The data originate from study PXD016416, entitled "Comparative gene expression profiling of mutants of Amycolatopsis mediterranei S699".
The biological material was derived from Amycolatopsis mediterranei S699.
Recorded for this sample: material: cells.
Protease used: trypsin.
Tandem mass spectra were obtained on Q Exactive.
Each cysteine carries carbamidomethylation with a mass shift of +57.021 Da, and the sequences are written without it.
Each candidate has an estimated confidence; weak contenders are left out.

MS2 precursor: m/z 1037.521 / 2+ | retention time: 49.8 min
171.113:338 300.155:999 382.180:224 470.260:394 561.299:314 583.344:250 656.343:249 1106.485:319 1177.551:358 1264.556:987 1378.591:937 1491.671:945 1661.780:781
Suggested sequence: AVEIGLLNSASDDLDGEVTR
Conf.: 0.99
Monoisotopic mass: 2073.0226 Da
Bonds covered: 10 of 19
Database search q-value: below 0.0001
Protein match: Enoyl-CoA hydratase (RAM_34200, A0A9R0UC17)
Residues: 169-188
Measured neutral mass: 2073.027 Da
Stretches of unproven order: A1-V2, S11-D15, G16-R20
Marked peaks: b3 300.155, y12 1264.556, y14 1491.671, y13 1378.591, y16 1661.780, b5 470.260, y11 1177.551, b2 171.113, y10 1106.485, y5 561.299, b6 583.344